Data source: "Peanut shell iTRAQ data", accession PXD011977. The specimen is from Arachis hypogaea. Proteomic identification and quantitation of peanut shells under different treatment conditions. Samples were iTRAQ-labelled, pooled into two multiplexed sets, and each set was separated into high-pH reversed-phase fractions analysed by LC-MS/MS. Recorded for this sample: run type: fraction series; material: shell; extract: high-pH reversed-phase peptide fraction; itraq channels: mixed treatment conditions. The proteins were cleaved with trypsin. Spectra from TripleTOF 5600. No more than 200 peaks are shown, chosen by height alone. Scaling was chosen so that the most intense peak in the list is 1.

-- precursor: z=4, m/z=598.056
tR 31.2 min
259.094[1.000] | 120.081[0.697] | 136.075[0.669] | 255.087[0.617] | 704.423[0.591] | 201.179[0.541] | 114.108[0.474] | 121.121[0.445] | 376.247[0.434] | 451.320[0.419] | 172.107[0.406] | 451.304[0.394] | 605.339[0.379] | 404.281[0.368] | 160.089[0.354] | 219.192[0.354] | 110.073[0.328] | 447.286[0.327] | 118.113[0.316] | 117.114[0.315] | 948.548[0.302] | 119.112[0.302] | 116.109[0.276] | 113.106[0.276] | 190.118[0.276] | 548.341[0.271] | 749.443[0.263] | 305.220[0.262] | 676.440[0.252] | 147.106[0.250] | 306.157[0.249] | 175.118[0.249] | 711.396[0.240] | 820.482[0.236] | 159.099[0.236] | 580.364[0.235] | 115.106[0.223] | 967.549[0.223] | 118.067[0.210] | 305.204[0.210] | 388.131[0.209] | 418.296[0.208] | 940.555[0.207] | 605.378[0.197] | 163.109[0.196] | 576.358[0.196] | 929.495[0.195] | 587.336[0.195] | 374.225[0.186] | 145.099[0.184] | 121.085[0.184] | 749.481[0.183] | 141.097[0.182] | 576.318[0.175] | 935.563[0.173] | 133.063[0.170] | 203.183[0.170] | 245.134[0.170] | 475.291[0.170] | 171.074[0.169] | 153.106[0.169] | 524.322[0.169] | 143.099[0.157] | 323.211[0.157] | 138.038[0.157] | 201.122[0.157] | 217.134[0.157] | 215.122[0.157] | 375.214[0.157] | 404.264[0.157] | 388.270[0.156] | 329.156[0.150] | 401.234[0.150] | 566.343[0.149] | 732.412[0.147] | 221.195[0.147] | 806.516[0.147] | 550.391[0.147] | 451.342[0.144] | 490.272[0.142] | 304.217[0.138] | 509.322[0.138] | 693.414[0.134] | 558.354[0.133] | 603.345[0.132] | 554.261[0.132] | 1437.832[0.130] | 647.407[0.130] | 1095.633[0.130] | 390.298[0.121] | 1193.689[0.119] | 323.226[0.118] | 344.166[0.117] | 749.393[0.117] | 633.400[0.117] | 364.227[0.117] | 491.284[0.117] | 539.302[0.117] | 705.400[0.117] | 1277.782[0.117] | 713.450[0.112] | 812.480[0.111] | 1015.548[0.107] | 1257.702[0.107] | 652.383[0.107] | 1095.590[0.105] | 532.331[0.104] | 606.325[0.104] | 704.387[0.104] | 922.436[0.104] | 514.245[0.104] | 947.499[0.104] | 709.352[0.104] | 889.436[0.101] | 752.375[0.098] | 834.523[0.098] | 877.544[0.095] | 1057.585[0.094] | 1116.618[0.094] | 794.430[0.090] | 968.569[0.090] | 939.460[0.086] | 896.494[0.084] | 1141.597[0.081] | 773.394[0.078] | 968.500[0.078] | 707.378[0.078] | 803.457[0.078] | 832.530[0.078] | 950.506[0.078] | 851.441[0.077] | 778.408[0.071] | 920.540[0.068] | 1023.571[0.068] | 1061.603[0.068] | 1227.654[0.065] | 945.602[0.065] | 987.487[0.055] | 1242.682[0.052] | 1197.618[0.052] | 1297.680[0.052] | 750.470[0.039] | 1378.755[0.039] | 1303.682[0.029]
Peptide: [iTRAQ8plex]-AAEQSLDQFQFAPQHLVR 0.90
Modified residues: an iTRAQ 8-plex tag on the N-terminus | Formula: C100[13C]7H165N30[15N]O31 | Monoisotopic mass: 2388.2493 Da | Matched intensity: 22% | Measured neutral mass: 2388.195 Da
Fragment matches:
* 175.118 = y1
* 524.322 = y4
* 652.383 = y5
* 749.443 = y6
* 820.482 = y7
* 967.549 = y8
* 1095.590 = y9
* 1242.682 = y10
* 376.247 = b1
* 447.286 = b2
* 576.318 = b3
* 704.387 = b4
* 732.412 = y6-NH3
* 803.457 = y7-NH3
* 950.506 = y8-NH3
* 773.394 = b5-H2O
* 548.341 = a3
* 110.073 = imm(H)
* 113.106 = reporter ion
* 114.108 = reporter ion
* 115.106 = reporter ion
* 116.109 = reporter ion
* 117.114 = reporter ion
* 118.113 = reporter ion
* 119.112 = reporter ion
* 121.121 = reporter ion